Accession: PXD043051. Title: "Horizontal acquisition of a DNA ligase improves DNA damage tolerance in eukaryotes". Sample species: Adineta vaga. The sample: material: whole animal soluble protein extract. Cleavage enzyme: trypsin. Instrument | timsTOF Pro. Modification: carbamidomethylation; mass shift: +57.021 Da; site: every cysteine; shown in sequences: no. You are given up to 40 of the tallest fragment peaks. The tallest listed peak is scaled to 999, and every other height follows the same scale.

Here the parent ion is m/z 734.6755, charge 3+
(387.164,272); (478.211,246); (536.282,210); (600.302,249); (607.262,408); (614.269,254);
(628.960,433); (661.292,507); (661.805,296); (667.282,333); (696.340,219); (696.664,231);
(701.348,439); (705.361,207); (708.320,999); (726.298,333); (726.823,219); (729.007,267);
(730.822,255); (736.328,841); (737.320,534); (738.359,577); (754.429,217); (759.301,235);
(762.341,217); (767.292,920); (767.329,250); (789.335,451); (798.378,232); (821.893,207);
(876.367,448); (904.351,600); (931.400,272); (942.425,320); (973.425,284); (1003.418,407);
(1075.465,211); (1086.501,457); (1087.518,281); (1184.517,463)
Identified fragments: y6 = 607.262 | y7 +C = 767.292 | y8 +H = 904.351 | y9 +V = 1003.418 | b3 +N(deam)RD = 387.164 | b7 = 789.335 | b8 +S = 876.367 | b9 +P = 973.425 | b10 +I = 1086.501 | b11++ +L = 600.302 | b14++ +VHC = 798.378 | b9-H2O++ = 478.211 | parent-NH3+++ = 729.007
Interpretation: N(deam)RDSSIDSPILVHCSAGCGR
ID confidence: fairly confident
Other possibilities: none
Theoretical neutral mass: 2200.9954 Da
Matched intensity: 35%
Backbone bonds with an ion: 9 of 19
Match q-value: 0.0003
Residues the ladder does not order: N1-D3, S4-D7, S15-R20